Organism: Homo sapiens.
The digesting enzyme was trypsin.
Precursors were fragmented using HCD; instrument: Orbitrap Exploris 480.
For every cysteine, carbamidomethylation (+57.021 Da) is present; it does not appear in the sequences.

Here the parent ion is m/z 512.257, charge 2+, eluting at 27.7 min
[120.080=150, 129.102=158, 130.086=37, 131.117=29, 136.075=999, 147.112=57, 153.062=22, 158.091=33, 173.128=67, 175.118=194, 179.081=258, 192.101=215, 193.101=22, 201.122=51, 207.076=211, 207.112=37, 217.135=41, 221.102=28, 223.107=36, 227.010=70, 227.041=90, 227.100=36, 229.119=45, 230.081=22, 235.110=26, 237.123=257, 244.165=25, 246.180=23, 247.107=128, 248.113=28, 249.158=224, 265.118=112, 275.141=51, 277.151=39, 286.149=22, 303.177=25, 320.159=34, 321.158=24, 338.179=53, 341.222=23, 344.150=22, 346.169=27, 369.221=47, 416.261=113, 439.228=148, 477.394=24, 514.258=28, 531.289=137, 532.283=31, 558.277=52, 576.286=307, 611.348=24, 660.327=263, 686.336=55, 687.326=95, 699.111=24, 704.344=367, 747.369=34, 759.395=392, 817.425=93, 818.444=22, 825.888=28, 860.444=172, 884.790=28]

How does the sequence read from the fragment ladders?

A precursor at m/z 512.257 with charge 2+ means a neutral mass of 1022.499 Da.

y series, C-terminal residue first, counted from water plus a proton (19.018):
y1 175.118: +156.100 = R
y2 303.177: +128.059 = Q
y3 416.261: +113.084 = L/I
y4 531.289: +115.028 = D
y5 660.327: +129.038 = E
y6 759.395: +99.068 = V
y7 860.444: +101.049 = T
Intact peptide (MH+) less the final y ion: 163.06 = Y

The spectrum is assigned to YTVEDIQR, calculated mass 1022.503 Da. The mass differences alone cannot distinguish L from I.

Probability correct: 99%
What each peak is:
175.118,y1
303.177,y2
416.261,y3
531.289,y4
660.327,y5
759.395,y6
860.444,y7
265.118,b2
158.091,y1-NH3
286.149,y2-NH3
514.258,y4-NH3
247.107,b2-H2O
237.123,a2
173.128,int. TV-CO
201.122,int. TV
229.119,int. VE
136.075,immonium Y